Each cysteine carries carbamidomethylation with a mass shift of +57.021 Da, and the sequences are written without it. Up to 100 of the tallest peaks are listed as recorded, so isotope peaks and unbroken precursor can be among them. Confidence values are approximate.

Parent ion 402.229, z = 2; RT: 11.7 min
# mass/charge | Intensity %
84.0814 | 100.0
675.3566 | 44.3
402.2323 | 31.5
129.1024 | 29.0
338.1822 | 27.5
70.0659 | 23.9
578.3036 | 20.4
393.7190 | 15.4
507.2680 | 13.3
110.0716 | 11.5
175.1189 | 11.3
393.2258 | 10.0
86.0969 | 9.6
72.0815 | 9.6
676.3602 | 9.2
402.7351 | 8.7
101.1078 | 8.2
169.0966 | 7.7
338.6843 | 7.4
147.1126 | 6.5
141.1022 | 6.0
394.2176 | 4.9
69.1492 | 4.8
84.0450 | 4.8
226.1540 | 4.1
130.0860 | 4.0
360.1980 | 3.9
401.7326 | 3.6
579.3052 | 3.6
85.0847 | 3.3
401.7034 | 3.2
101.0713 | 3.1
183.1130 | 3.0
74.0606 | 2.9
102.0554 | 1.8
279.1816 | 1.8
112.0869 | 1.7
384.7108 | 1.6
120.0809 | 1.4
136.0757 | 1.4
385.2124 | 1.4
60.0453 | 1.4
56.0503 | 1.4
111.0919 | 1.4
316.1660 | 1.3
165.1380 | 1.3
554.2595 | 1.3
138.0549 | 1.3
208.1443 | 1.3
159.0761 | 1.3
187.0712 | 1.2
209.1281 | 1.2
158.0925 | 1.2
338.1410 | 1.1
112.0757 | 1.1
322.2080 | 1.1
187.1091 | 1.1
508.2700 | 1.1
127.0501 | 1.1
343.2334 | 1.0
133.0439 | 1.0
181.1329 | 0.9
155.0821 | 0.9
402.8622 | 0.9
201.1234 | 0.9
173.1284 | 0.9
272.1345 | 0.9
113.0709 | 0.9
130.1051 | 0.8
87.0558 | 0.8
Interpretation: KPAFANR
Confidence: almost certain
Modified residues: none
Formula: C36H58N12O9
Calculated mass: 802.4450 Da
Bond coverage: 5 of 6
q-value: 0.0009
Source protein: Enoyl-CoA hydratase (F7D13_01605, A0ABX6EEA7)
Neutral mass: 802.443 Da
Fragment annotation:
84.0814	immonium K-NH3
675.3566	y6+
402.2323	precursor++
338.1822	y6++
70.0659	immonium P
578.3036	y5+
393.7190	precursor-NH3++
507.2680	y4+
175.1189	y1+
393.2258	precursor-H2O++
676.3602	y6+ isotope
402.7351	precursor++ isotope
101.1078	a1+
169.0966	PA internal
338.6843	y6++ isotope
141.1022	PA-CO internal
394.2176	precursor-NH3++ isotope
226.1540	b2+
360.1980	y3+
579.3052	y5+ isotope
85.0847	immonium K-NH3 isotope
279.1816	b3-H2O+
112.0869	immonium R-NH3
120.0809	immonium F
316.1660	PAF internal
208.1443	b2-H2O+
209.1281	b2-NH3+
158.0925	y1-NH3+
508.2700	y4+ isotope
272.1345	y2-NH3+
87.0558	immonium N

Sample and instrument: organism=Methylocystis hydrogenophila. Recorded for this sample: strain: SC2; material: cells. Protease: trypsin. Tandem mass spectra were obtained on Q Exactive.